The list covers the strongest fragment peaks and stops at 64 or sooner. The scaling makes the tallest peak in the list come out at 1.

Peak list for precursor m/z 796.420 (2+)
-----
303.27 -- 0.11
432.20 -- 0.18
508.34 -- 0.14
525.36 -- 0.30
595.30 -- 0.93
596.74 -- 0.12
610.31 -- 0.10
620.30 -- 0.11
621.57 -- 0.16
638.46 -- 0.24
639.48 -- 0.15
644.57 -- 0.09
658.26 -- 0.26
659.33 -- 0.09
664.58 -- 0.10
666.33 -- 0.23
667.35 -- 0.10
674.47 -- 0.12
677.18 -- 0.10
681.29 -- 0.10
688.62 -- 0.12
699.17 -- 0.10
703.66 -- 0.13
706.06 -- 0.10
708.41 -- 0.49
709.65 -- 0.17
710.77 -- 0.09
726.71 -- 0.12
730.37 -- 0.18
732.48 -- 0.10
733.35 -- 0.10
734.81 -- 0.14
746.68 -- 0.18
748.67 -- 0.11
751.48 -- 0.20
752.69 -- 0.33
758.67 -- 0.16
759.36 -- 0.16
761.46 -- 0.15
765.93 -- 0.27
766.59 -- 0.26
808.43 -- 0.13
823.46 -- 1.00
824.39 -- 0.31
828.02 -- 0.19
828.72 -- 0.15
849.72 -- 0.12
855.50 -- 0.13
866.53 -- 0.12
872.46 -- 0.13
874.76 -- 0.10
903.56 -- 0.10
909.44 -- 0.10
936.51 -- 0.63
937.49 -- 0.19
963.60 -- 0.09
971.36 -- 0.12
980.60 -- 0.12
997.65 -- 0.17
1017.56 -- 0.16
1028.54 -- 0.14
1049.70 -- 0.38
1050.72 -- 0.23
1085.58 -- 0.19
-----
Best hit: ELEK[Carbamyl]LLDIYEQR
Match confidence: favoured
Other possibilities: [Carbamyl]-ELEKLLDIYEQR (outside chance)
These differ only in where the modification sits.
Peaks accounted for, assuming the first:
303.27 y2
432.20 y3
525.36 b4-H2O or y8++
595.30 y4
638.46 b5-H2O
708.41 y5
751.48 b6-H2O
823.46 y6
824.39 y6 M+1
866.53 b7-H2O
936.51 y7
937.49 y7 M+1
980.60 b8-NH3
997.65 b8
1049.70 y8
1050.72 y8 M+1

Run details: Species listed for the study: Triticum aestivum and [Pennisetum] glaucum subsp. monodii. Recorded for this sample: extract: total protein, SDS-PAGE pre-fractionated, in-gel tryptic digest. The protease here was trypsin. The spectra come from LTQ Orbitrap Elite, and fragmentation was by CID. Expect fragment mass errors of up to 0.5 m/z.